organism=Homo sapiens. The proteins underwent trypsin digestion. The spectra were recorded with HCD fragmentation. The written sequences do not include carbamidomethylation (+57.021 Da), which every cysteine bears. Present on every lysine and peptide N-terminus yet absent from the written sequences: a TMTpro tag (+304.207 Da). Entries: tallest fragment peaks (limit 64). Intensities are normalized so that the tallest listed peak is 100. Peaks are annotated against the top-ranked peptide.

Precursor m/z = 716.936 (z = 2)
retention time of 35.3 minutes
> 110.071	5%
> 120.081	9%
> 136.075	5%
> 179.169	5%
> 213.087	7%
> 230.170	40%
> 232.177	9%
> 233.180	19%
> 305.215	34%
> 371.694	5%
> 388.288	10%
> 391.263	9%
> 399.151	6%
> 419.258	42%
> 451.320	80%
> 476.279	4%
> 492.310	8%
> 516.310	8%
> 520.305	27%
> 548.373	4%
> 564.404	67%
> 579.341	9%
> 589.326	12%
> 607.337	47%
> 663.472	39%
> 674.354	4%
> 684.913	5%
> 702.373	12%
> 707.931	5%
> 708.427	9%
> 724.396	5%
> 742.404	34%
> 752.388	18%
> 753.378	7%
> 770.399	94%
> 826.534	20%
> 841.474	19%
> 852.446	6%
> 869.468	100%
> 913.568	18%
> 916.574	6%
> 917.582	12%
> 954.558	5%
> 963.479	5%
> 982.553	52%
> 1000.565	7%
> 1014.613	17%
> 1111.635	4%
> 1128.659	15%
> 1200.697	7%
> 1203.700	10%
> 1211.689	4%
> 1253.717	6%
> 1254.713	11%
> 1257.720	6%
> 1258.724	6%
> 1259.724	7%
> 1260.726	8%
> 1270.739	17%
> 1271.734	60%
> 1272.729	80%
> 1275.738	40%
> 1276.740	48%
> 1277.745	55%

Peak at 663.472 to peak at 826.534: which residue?
The separation is 163.062, consistent with tyrosine (Y) at residue mass 163.063.

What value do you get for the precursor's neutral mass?
1431.857 Da, calculated as (m/z − 1.00728) × 2.

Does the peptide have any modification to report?
Negative.

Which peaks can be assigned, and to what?
mz,ion
136.075,imm Y
305.215,cleaved tag
391.263,a1
419.258,b1
451.320,y1
492.310,a2
520.305,b2
564.404,y2
579.341,a3
589.326,b3-H2O
607.337,b3
663.472,y3
707.931,prec-H2O^2
708.427,prec-NH3^2
742.404,a4
752.388,b4-H2O
753.378,b4-NH3
770.399,b4
826.534,y4
841.474,a5
852.446,b5-NH3
869.468,b5
913.568,y5
954.558,a6
982.553,b6
1014.613,y6

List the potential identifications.
NTSYVLK (confidence 99%)